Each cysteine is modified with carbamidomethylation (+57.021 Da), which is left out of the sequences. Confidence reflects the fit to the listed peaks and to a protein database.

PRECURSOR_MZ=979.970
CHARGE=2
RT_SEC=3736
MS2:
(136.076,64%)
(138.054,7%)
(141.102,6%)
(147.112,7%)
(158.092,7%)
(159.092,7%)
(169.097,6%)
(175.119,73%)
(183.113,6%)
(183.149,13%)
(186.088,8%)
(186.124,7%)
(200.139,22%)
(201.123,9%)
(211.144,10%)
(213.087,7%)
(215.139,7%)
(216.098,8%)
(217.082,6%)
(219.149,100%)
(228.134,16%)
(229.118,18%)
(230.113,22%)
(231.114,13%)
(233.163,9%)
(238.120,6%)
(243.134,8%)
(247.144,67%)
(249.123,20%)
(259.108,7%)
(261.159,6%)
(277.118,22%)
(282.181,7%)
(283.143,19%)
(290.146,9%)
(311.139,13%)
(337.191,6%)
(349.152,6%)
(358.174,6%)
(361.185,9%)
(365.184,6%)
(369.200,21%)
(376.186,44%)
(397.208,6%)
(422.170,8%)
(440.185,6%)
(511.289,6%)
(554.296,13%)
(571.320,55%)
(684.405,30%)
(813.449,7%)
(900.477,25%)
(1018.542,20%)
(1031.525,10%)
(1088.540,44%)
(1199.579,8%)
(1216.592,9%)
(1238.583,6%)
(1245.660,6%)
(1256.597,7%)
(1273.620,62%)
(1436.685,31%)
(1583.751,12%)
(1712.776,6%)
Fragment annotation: [(175.12, "y1"), (290.15, "y2"), (361.19, "y3"), (571.32, "y5"), (684.41, "y6"), (813.45, "y7"), (900.48, "y8"), (1031.53, "y9"), (1088.54, "y10"), (1216.59, "y11"), (1273.62, "y12"), (1436.69, "y13"), (1583.75, "y14"), (247.14, "b2"), (376.19, "b3"), (158.09, "y1-NH3"), (554.30, "y5-NH3"), (1199.58, "y11-NH3"), (1256.60, "y12-NH3"), (358.17, "b3-H2O"), (219.15, "a2"), (183.15, "int. LP-CO"), (186.09, "int. GQ"), (201.12, "int. VE-CO"), (211.14, "int. LP"), (215.14, "int. EL-CO"), (217.08, "int. SE"), (229.12, "int. VE"), (243.13, "int. EL"), (249.12, "int. EF-CO"), (259.11, "int. EF-H2O"), (277.12, "int. EF"), (282.18, "int. PLA"), (283.14, "int. FY-CO"), (311.14, "int. FY"), (349.15, "int. YGQ"), (397.21, "int. PLAD"), (422.17, "int. EFY-H2O"), (440.19, "int. EFY"), (136.08, "imm(Y)")]
Top hit: FVEFYGQGMSELPLADR, 0.99
Theoretical neutral mass: 1957.9244 Da | Cleavages seen: 14 of 16 | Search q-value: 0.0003 | Observed mass: 1957.925 Da | Residues whose order the peaks leave open: F1-V2, P13-L14

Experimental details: The proteins were cleaved with trypsin. The method of fragmentation was HCD.